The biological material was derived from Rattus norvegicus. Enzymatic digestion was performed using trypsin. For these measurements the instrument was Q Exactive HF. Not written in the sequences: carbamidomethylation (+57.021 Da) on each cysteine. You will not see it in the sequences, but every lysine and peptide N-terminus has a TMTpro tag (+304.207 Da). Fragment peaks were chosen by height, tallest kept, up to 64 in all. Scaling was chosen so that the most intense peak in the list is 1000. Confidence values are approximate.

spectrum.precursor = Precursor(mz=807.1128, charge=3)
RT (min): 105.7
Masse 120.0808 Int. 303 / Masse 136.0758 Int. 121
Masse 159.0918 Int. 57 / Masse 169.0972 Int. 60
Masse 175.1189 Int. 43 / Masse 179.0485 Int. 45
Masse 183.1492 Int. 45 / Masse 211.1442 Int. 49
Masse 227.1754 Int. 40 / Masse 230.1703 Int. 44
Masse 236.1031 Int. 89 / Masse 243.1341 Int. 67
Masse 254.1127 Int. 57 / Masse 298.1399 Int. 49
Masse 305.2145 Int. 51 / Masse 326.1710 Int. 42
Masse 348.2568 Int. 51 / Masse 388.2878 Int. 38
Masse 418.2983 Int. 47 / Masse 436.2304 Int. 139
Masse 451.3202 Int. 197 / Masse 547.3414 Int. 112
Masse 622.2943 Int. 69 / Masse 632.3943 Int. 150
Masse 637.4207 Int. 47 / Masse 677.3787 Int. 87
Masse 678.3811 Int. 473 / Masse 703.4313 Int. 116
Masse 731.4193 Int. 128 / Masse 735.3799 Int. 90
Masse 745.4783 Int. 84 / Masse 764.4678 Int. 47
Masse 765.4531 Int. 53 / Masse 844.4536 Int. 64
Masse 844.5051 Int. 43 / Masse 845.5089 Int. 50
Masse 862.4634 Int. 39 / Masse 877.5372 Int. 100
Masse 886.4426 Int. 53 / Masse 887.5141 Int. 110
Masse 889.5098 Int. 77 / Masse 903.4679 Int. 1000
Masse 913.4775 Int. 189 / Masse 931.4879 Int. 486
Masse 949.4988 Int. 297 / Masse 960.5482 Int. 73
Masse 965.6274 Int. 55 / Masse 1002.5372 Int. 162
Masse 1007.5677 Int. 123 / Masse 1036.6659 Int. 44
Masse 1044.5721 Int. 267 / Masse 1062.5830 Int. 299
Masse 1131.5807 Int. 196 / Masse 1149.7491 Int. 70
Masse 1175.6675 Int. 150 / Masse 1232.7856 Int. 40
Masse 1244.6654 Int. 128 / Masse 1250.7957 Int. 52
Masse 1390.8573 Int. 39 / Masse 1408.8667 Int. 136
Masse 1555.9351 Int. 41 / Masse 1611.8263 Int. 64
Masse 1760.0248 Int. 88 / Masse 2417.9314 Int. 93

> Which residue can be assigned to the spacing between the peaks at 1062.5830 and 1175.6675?
The gap comes to 113.0845. The residue that fits is leucine or isoleucine (L/I), residue mass 113.0841.

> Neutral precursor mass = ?
2418.317 Da, obtained as 3 × (m/z − 1.00728).

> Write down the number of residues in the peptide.
The peptide is 19 residues long.

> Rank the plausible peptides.
LEMPSSLLLEVPALADFNR - 99%

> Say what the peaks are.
[(903.4679, "y8"), (931.4879, "b6-H2O"), (678.3811, "b3"), (120.0808, "Imm-F"), (1062.5830, "b7"), (949.4988, "b6"), (1044.5721, "b7-H2O"), (1131.5807, "y10"), (1002.5372, "y9"), (1175.6675, "b8"), (436.2304, "y3"), (1244.6654, "y11"), (547.3414, "b2"), (735.3799, "y6"), (622.2943, "y5"), (243.1341, "internal-LE"), (844.4536, "b5-H2O"), (169.0972, "internal-PA"), (886.4426, "y8-NH3"), (305.2145, "whole tag"), (418.2983, "b1"), (175.1189, "y1"), (326.1710, "internal-EVP"), (227.1754, "internal-LL"), (862.4634, "b5")]

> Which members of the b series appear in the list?
b1, b2, b3, b5, b6, b7 and b8.

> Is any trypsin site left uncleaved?
No site was missed.

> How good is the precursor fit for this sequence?
The calculated m/z equals 807.1124; accordingly, the error equals +0.5 ppm.